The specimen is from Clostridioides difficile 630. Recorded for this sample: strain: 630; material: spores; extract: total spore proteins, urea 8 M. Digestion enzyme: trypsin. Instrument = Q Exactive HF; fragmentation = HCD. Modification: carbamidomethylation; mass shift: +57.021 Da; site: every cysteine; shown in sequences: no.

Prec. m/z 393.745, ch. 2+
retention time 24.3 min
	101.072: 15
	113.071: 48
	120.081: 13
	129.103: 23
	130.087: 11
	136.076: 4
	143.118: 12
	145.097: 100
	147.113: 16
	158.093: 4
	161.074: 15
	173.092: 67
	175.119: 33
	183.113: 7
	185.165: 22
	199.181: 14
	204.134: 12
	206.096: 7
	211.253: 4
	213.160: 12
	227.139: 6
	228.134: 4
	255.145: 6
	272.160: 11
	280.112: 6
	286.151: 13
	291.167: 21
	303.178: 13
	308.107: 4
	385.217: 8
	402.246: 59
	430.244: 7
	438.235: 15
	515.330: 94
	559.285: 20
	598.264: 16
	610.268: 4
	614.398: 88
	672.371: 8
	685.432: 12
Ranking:
#1 TAVIVQR (near certain)
Modifications: none
Formula: C34H63N11O10
Intensity explained: 65%
Protein match: Proline reductase (Selenocysteine) (prdB, Q17ZY6)
Residues: 157-163
Observed mass: 785.475 Da
Annotated peaks:
Imm-Q	101.07
a2	145.10
y1-NH3	158.09
b2	173.09
y1	175.12
int. VI-CO	185.17
int. VI	213.16
int. VQ	228.13
b3	272.16
y2-NH3	286.15
y2	303.18
y3-NH3	385.22
y3	402.25
y4	515.33
y5	614.40
y6	685.43